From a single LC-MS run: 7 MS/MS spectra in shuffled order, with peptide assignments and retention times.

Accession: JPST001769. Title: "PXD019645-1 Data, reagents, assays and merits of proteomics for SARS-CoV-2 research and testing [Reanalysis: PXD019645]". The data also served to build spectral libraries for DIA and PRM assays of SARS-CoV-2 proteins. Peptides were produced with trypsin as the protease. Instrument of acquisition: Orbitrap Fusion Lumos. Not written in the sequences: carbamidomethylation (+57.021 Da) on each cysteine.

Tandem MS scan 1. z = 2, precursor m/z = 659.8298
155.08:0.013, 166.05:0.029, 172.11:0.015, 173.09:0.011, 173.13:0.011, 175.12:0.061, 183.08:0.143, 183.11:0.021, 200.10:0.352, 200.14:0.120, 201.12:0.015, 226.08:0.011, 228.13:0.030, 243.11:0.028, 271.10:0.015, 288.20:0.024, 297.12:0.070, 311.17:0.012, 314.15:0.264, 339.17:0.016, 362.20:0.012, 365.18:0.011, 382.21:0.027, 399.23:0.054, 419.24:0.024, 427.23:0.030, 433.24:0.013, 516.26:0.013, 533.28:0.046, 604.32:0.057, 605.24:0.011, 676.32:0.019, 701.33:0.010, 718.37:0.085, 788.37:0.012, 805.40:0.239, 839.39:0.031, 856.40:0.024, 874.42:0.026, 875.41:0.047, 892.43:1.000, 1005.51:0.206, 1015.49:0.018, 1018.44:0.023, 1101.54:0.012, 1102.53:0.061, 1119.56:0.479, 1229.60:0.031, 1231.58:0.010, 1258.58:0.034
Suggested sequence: AQNISSNANMLR (prob. 0.99)
Fragment ions:
155.08:0.013 [?], 166.05:0.029 [?], 172.11:0.015 [a2], 173.09:0.011 [?], 173.13:0.011 [internal IS-CO], 175.12:0.061 [y1], 183.08:0.143 [b2-NH3], 183.11:0.021 [internal IS-H2O], 200.10:0.352 [b2], 200.14:0.120 [internal NI-CO], 201.12:0.015 [internal IS], 226.08:0.011 [?], 228.13:0.030 [internal NI], 243.11:0.028 [internal QN], 271.10:0.015 [?], 288.20:0.024 [y2], 297.12:0.070 [b3-NH3], 311.17:0.012 [?], 314.15:0.264 [b3], 339.17:0.016 [?], 362.20:0.012 [?], 365.18:0.011 [?], 382.21:0.027 [?], 399.23:0.054 [a4], 419.24:0.024 [y3], 427.23:0.030 [b4], 433.24:0.013 [?], 516.26:0.013 [y4-NH3], 533.28:0.046 [y4], 604.32:0.057 [y5], 605.24:0.011 [?], 676.32:0.019 [?], 701.33:0.010 [y6-NH3], 718.37:0.085 [y6], 788.37:0.012 [y7-NH3], 805.40:0.239 [y7], 839.39:0.031 [?], 856.40:0.024 [?], 874.42:0.026 [y8-H2O], 875.41:0.047 [y8-NH3], 892.43:1.000 [y8], 1005.51:0.206 [y9], 1015.49:0.018 [?], 1018.44:0.023 [?], 1101.54:0.012 [y10-H2O], 1102.53:0.061 [y10-NH3], 1119.56:0.479 [y10], 1229.60:0.031 [y11-H2O], 1231.58:0.010 [?], 1258.58:0.034 [?]
tR = 6.5 min

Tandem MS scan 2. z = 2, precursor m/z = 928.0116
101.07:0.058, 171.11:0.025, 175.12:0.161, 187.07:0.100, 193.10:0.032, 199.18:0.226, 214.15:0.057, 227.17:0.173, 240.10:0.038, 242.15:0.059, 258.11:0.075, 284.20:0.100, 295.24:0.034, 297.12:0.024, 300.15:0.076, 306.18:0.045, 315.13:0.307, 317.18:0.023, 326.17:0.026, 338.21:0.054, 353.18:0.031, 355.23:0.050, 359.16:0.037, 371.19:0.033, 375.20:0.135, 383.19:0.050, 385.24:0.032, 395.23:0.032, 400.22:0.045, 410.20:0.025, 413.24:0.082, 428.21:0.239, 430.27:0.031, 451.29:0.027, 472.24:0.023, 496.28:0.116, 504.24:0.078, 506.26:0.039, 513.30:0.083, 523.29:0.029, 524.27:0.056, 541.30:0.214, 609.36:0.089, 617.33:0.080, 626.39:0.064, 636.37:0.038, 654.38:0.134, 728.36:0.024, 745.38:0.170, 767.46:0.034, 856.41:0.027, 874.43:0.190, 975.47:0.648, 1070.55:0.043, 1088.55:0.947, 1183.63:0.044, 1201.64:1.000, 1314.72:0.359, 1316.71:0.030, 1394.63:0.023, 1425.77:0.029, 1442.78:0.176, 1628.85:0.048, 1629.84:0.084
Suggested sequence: LLGEQIILTEQLEAER (prob. 0.99)
Fragment ions:
101.07:0.058 [immonium Q], 171.11:0.025 [internal LG], 175.12:0.161 [y1], 187.07:0.100 [internal GE], 193.10:0.032 [?], 199.18:0.226 [a2], 214.15:0.057 [internal QI-CO], 227.17:0.173 [b2], 240.10:0.038 [internal EQ-H2O], 242.15:0.059 [internal QI], 258.11:0.075 [internal EQ], 284.20:0.100 [b3], 295.24:0.034 [?], 297.12:0.024 [internal GEQ-H2O], 300.15:0.076 [internal LGE], 306.18:0.045 [?], 315.13:0.307 [internal GEQ], 317.18:0.023 [?], 326.17:0.026 [?], 338.21:0.054 [?], 353.18:0.031 [internal EQI-H2O], 355.23:0.050 [internal QII], 359.16:0.037 [internal TEQ], 371.19:0.033 [internal EQI], 375.20:0.135 [y3], 383.19:0.050 [?], 385.24:0.032 [a4], 395.23:0.032 [b4-H2O], 400.22:0.045 [?], 410.20:0.025 [?], 413.24:0.082 [b4], 428.21:0.239 [internal LGEQ], 430.27:0.031 [?], 451.29:0.027 [?], 472.24:0.023 [internal LTEQ], 496.28:0.116 [?], 504.24:0.078 [y4], 506.26:0.039 [?], 513.30:0.083 [a5], 523.29:0.029 [b5-H2O], 524.27:0.056 [b5-NH3], 541.30:0.214 [b5], 609.36:0.089 [?], 617.33:0.080 [y5], 626.39:0.064 [a6], 636.37:0.038 [b6-H2O], 654.38:0.134 [b6], 728.36:0.024 [y6-NH3], 745.38:0.170 [y6], 767.46:0.034 [b7], 856.41:0.027 [y7-H2O], 874.43:0.190 [y7], 975.47:0.648 [y8], 1070.55:0.043 [y9-H2O], 1088.55:0.947 [y9], 1183.63:0.044 [y10-H2O], 1201.64:1.000 [y10], 1314.72:0.359 [y11], 1316.71:0.030 [?], 1394.63:0.023 [?], 1425.77:0.029 [y12-NH3], 1442.78:0.176 [y12], 1628.85:0.048 [y14], 1629.84:0.084 [y14 M+1]
tR = 14.1 min

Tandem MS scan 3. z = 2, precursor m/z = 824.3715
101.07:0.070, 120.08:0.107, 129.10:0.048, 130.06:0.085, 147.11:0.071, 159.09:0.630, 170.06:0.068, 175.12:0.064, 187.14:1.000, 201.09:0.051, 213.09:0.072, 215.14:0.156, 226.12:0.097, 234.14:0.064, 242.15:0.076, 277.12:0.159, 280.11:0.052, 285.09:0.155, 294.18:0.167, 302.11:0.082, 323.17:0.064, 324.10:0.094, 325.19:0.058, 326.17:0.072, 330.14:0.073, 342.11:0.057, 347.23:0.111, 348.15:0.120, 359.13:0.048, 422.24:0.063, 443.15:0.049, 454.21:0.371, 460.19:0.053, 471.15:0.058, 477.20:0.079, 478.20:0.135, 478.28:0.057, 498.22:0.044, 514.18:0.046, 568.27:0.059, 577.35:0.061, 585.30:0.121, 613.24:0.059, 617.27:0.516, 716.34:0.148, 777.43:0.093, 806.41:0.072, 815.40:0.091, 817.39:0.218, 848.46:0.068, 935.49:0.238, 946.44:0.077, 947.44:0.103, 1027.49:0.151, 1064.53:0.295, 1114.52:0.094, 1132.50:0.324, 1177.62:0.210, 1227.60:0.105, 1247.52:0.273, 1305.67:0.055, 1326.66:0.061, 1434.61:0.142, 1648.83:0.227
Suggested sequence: TIWDGEETVYCFK (prob. 0.99)
Fragment ions:
101.07:0.070 [?], 120.08:0.107 [immonium F], 129.10:0.048 [y1-H2O], 130.06:0.085 [?], 147.11:0.071 [y1], 159.09:0.630 [immonium W], 170.06:0.068 [?], 175.12:0.064 [?], 187.14:1.000 [a2], 201.09:0.051 [?], 213.09:0.072 [?], 215.14:0.156 [b2], 226.12:0.097 [?], 234.14:0.064 [?], 242.15:0.076 [?], 277.12:0.159 [?], 280.11:0.052 [?], 285.09:0.155 [?], 294.18:0.167 [y2], 302.11:0.082 [internal WD], 323.17:0.064 [?], 324.10:0.094 [internal YC], 325.19:0.058 [?], 326.17:0.072 [?], 330.14:0.073 [?], 342.11:0.057 [?], 347.23:0.111 [?], 348.15:0.120 [?], 359.13:0.048 [internal WDG], 422.24:0.063 [?], 443.15:0.049 [?], 454.21:0.371 [y3], 460.19:0.053 [?], 471.15:0.058 [?], 477.20:0.079 [?], 478.20:0.135 [?], 478.28:0.057 [?], 498.22:0.044 [?], 514.18:0.046 [?], 568.27:0.059 [?], 577.35:0.061 [?], 585.30:0.121 [?], 613.24:0.059 [?], 617.27:0.516 [y4], 716.34:0.148 [y5], 777.43:0.093 [?], 806.41:0.072 [?], 815.40:0.091 [?], 817.39:0.218 [y6], 848.46:0.068 [?], 935.49:0.238 [?], 946.44:0.077 [y7], 947.44:0.103 [?], 1027.49:0.151 [?], 1064.53:0.295 [?], 1114.52:0.094 [?], 1132.50:0.324 [y9], 1177.62:0.210 [?], 1227.60:0.105 [?], 1247.52:0.273 [y10], 1305.67:0.055 [?], 1326.66:0.061 [?], 1434.61:0.142 [?], 1648.83:0.227 [?]
tR = 12.7 min

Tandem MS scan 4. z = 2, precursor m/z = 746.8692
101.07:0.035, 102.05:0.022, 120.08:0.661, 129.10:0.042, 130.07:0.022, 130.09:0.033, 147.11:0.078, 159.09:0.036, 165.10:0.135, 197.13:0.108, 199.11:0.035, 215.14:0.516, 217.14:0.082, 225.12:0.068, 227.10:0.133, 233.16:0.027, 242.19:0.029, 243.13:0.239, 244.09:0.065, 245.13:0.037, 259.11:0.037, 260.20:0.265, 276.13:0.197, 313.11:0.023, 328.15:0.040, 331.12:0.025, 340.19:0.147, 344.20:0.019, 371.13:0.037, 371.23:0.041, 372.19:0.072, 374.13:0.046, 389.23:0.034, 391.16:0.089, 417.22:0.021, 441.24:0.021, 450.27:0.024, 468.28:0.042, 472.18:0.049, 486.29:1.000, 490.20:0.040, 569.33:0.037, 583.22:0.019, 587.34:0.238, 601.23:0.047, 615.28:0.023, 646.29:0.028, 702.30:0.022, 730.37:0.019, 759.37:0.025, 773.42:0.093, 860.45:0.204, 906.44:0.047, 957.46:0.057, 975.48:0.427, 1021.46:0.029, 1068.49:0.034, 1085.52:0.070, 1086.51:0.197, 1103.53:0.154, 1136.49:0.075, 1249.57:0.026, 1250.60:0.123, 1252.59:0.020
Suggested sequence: ELFQDSWTPELK (prob. 0.99)
Fragment ions:
101.07:0.035 [immonium Q], 102.05:0.022 [a1], 120.08:0.661 [immonium F], 129.10:0.042 [y1-H2O], 130.07:0.022 [?], 130.09:0.033 [y1-NH3], 147.11:0.078 [y1], 159.09:0.036 [immonium W], 165.10:0.135 [?], 197.13:0.108 [?], 199.11:0.035 [internal TP], 215.14:0.516 [a2], 217.14:0.082 [?], 225.12:0.068 [b2-H2O], 227.10:0.133 [internal PE], 233.16:0.027 [?], 242.19:0.029 [y2-H2O], 243.13:0.239 [b2], 244.09:0.065 [internal QD], 245.13:0.037 [?], 259.11:0.037 [?], 260.20:0.265 [y2], 276.13:0.197 [internal FQ], 313.11:0.023 [internal QDS-H2O], 328.15:0.040 [internal TPE], 331.12:0.025 [internal QDS], 340.19:0.147 [internal PEL], 344.20:0.019 [?], 371.13:0.037 [?], 371.23:0.041 [y3-H2O], 372.19:0.072 [b3-H2O], 374.13:0.046 [?], 389.23:0.034 [?], 391.16:0.089 [internal FQD], 417.22:0.021 [?], 441.24:0.021 [internal TPEL], 450.27:0.024 [?], 468.28:0.042 [y4-H2O], 472.18:0.049 [?], 486.29:1.000 [y4], 490.20:0.040 [internal DSWT], 569.33:0.037 [y5-H2O], 583.22:0.019 [?], 587.34:0.238 [y5], 601.23:0.047 [?], 615.28:0.023 [b5-H2O], 646.29:0.028 [?], 702.30:0.022 [b6-H2O], 730.37:0.019 [?], 759.37:0.025 [?], 773.42:0.093 [y6], 860.45:0.204 [y7], 906.44:0.047 [?], 957.46:0.057 [y8-H2O], 975.48:0.427 [y8], 1021.46:0.029 [?], 1068.49:0.034 [?], 1085.52:0.070 [y9-H2O], 1086.51:0.197 [?], 1103.53:0.154 [y9], 1136.49:0.075 [?], 1249.57:0.026 [?], 1250.60:0.123 [y10], 1252.59:0.020 [?]
tR = 13.2 min

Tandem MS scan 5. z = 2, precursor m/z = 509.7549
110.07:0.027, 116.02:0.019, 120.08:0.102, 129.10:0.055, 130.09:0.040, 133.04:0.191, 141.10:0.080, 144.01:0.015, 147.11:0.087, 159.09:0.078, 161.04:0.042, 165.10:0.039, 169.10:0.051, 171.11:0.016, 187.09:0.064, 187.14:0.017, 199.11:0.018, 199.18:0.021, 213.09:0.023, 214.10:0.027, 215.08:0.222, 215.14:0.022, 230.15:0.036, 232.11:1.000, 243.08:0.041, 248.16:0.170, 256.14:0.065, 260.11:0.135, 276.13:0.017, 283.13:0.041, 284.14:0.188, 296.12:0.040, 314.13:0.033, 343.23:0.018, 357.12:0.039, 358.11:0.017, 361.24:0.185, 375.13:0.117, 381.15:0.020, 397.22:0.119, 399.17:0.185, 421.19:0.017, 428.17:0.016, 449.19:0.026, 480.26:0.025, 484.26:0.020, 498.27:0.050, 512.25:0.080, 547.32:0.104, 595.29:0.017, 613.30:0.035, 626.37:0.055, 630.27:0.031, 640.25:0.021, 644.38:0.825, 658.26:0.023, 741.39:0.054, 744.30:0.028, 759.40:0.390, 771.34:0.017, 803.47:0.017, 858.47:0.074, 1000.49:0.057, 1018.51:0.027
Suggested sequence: CVDPWLTK (prob. 0.99)
Fragment ions:
110.07:0.027 [?], 116.02:0.019 [?], 120.08:0.102 [?], 129.10:0.055 [y1-H2O], 130.09:0.040 [y1-NH3], 133.04:0.191 [a1], 141.10:0.080 [?], 144.01:0.015 [?], 147.11:0.087 [y1], 159.09:0.078 [immonium W], 161.04:0.042 [?], 165.10:0.039 [?], 169.10:0.051 [?], 171.11:0.016 [?], 187.09:0.064 [?], 187.14:0.017 [internal LT-CO], 199.11:0.018 [?], 199.18:0.021 [?], 213.09:0.023 [internal DP], 214.10:0.027 [?], 215.08:0.222 [?], 215.14:0.022 [internal LT], 230.15:0.036 [y2-H2O], 232.11:1.000 [a2], 243.08:0.041 [?], 248.16:0.170 [y2], 256.14:0.065 [internal PW-CO], 260.11:0.135 [b2], 276.13:0.017 [?], 283.13:0.041 [?], 284.14:0.188 [internal PW], 296.12:0.040 [?], 314.13:0.033 [?], 343.23:0.018 [y3-H2O], 357.12:0.039 [b3-H2O], 358.11:0.017 [?], 361.24:0.185 [y3], 375.13:0.117 [b3], 381.15:0.020 [?], 397.22:0.119 [internal PWL], 399.17:0.185 [internal DPW], 421.19:0.017 [?], 428.17:0.016 [?], 449.19:0.026 [?], 480.26:0.025 [?], 484.26:0.020 [?], 498.27:0.050 [?], 512.25:0.080 [internal DPWL], 547.32:0.104 [y4], 595.29:0.017 [?], 613.30:0.035 [?], 626.37:0.055 [y5-H2O], 630.27:0.031 [a5], 640.25:0.021 [b5-H2O], 644.38:0.825 [y5], 658.26:0.023 [b5], 741.39:0.054 [y6-H2O], 744.30:0.028 [?], 759.40:0.390 [y6], 771.34:0.017 [b6], 803.47:0.017 [?], 858.47:0.074 [y7], 1000.49:0.057 [?], 1018.51:0.027 [?]
tR = 8.9 min

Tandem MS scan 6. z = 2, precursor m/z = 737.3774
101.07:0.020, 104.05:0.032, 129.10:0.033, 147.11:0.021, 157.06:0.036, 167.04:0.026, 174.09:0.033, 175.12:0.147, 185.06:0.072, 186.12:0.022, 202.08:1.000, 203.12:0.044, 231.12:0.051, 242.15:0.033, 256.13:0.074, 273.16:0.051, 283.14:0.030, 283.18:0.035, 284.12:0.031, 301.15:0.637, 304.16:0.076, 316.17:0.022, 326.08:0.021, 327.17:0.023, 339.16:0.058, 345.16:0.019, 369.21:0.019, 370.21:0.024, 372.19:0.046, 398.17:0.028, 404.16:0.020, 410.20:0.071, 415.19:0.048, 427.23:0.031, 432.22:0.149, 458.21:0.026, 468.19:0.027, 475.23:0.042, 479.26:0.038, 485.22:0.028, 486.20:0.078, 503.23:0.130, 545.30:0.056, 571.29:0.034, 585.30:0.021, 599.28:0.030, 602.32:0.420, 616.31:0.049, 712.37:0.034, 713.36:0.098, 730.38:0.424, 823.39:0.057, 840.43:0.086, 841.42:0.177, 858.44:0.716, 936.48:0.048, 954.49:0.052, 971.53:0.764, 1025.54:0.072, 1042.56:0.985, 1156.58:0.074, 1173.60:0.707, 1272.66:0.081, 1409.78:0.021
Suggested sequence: SNVMALQQGIQER (prob. 0.99)
Fragment ions:
101.07:0.020 [immonium Q], 104.05:0.032 [immonium M], 129.10:0.033 [?], 147.11:0.021 [?], 157.06:0.036 [?], 167.04:0.026 [?], 174.09:0.033 [a2], 175.12:0.147 [y1], 185.06:0.072 [b2-NH3], 186.12:0.022 [?], 202.08:1.000 [b2], 203.12:0.044 [internal VM-CO], 231.12:0.051 [internal VM], 242.15:0.033 [internal LQ], 256.13:0.074 [?], 273.16:0.051 [a3], 283.14:0.030 [b3-H2O], 283.18:0.035 [?], 284.12:0.031 [b3-NH3], 301.15:0.637 [b3], 304.16:0.076 [y2], 316.17:0.022 [internal MAL], 326.08:0.021 [?], 327.17:0.023 [?], 339.16:0.058 [?], 345.16:0.019 [internal NVM], 369.21:0.019 [?], 370.21:0.024 [internal LQQ], 372.19:0.046 [?], 398.17:0.028 [?], 404.16:0.020 [?], 410.20:0.071 [?], 415.19:0.048 [y3-NH3], 427.23:0.031 [internal LQQG], 432.22:0.149 [y3], 458.21:0.026 [?], 468.19:0.027 [?], 475.23:0.042 [?], 479.26:0.038 [?], 485.22:0.028 [b5-H2O], 486.20:0.078 [b5-NH3], 503.23:0.130 [b5], 545.30:0.056 [y4], 571.29:0.034 [?], 585.30:0.021 [y5-NH3], 599.28:0.030 [b6-NH3], 602.32:0.420 [y5], 616.31:0.049 [b6], 712.37:0.034 [y6-H2O], 713.36:0.098 [y6-NH3], 730.38:0.424 [y6], 823.39:0.057 [?], 840.43:0.086 [y7-H2O], 841.42:0.177 [y7-NH3], 858.44:0.716 [y7], 936.48:0.048 [?], 954.49:0.052 [y8-NH3], 971.53:0.764 [y8], 1025.54:0.072 [y9-NH3], 1042.56:0.985 [y9], 1156.58:0.074 [y10-NH3], 1173.60:0.707 [y10], 1272.66:0.081 [y11], 1409.78:0.021 [?]
tR = 8.5 min

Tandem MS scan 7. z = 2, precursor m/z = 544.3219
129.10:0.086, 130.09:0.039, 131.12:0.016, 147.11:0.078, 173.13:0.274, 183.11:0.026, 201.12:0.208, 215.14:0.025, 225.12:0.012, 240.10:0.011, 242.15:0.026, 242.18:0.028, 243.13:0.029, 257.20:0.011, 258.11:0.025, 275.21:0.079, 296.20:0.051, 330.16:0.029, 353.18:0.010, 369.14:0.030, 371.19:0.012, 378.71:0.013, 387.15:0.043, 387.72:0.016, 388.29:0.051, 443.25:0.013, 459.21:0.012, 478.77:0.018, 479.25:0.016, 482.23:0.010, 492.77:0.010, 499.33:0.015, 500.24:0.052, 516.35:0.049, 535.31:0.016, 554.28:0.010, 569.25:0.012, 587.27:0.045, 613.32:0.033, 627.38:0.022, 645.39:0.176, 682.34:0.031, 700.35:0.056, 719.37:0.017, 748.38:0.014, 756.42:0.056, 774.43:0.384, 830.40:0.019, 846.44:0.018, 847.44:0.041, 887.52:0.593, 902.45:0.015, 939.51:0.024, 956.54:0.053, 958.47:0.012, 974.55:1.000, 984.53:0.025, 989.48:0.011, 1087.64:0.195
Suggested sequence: ISLEEQLKK (prob. 0.99)
Fragment ions:
129.10:0.086 [y1-H2O], 130.09:0.039 [y1-NH3], 131.12:0.016 [?], 147.11:0.078 [y1], 173.13:0.274 [a2], 183.11:0.026 [b2-H2O], 201.12:0.208 [b2], 215.14:0.025 [internal LE-CO], 225.12:0.012 [internal LE-H2O], 240.10:0.011 [internal EQ-H2O], 242.15:0.026 [internal QL], 242.18:0.028 [internal LK], 243.13:0.029 [internal LE], 257.20:0.011 [y2-H2O], 258.11:0.025 [internal EQ], 275.21:0.079 [y2], 296.20:0.051 [b3-H2O], 330.16:0.029 [internal SLE], 353.18:0.010 [internal EQL-H2O], 369.14:0.030 [internal EEQ-H2O], 371.19:0.012 [internal EQL], 378.71:0.013 [y6-H2O++], 387.15:0.043 [internal EEQ], 387.72:0.016 [y6++], 388.29:0.051 [y3], 443.25:0.013 [b4], 459.21:0.012 [internal SLEE], 478.77:0.018 [y8-H2O++], 479.25:0.016 [?], 482.23:0.010 [?], 492.77:0.010 [?], 499.33:0.015 [?], 500.24:0.052 [internal LEEQ], 516.35:0.049 [y4], 535.31:0.016 [prec-H2O++], 554.28:0.010 [b5-H2O], 569.25:0.012 [?], 587.27:0.045 [?], 613.32:0.033 [?], 627.38:0.022 [y5-H2O], 645.39:0.176 [y5], 682.34:0.031 [b6-H2O], 700.35:0.056 [b6], 719.37:0.017 [?], 748.38:0.014 [?], 756.42:0.056 [y6-H2O], 774.43:0.384 [y6], 830.40:0.019 [?], 846.44:0.018 [?], 847.44:0.041 [?], 887.52:0.593 [y7], 902.45:0.015 [?], 939.51:0.024 [?], 956.54:0.053 [y8-H2O], 958.47:0.012 [?], 974.55:1.000 [y8], 984.53:0.025 [?], 989.48:0.011 [?], 1087.64:0.195 [prec]
tR = 6.3 min